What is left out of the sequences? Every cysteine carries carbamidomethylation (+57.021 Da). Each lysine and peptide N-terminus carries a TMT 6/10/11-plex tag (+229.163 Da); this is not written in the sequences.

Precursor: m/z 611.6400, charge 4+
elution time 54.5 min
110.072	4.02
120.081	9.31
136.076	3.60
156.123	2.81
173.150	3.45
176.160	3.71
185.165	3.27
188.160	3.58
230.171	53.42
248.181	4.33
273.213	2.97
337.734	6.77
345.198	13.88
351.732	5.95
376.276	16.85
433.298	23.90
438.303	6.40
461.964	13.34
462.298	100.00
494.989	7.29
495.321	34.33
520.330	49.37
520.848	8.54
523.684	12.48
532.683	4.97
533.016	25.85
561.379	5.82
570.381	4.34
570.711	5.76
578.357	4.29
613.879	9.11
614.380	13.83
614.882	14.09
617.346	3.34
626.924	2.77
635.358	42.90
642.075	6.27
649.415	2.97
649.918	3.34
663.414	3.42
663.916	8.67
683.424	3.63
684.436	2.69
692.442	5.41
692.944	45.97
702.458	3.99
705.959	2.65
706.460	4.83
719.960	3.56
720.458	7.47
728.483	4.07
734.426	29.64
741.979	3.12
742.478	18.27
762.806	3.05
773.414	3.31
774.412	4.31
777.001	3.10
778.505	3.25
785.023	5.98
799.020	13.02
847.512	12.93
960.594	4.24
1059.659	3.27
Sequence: DKPLKDVIIVDSGK
P(correct): 0.99
Chemical formula: C100[13C]16H199N21[15N]4O30; Monoisotopic mass: 2442.5233 Da; Species: Mus musculus; Precursor neutral mass: 2442.531 Da
Fragment annotation:
| m/z | ion |
|---|---|
| 230.17 | whole tag |
| 345.20 | b1 |
| 351.73 | b2++ |
| 376.28 | y1 |
| 433.30 | y2 |
| 462.30 | b6+++ |
| 495.32 | b7+++ |
| 520.33 | y3 |
| 533.02 | b8+++ |
| 570.71 | b9+++ |
| 617.35 | y4-H2O |
| 635.36 | y4 |
| 642.08 | b11+++ |
| 692.94 | b6++ |
| 702.46 | b2 |
| 734.43 | y5 |
| 742.48 | b7++ |
| 799.02 | b8++ |
| 847.51 | y6 |
| 960.59 | y7 |
| 1059.66 | y8 |

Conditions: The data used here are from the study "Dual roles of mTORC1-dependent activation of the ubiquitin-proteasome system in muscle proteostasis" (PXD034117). Sample organism: Mus musculus. Sample details: material: skeletal muscle. Enzyme used for proteolysis: trypsin. MS used: Q Exactive HF.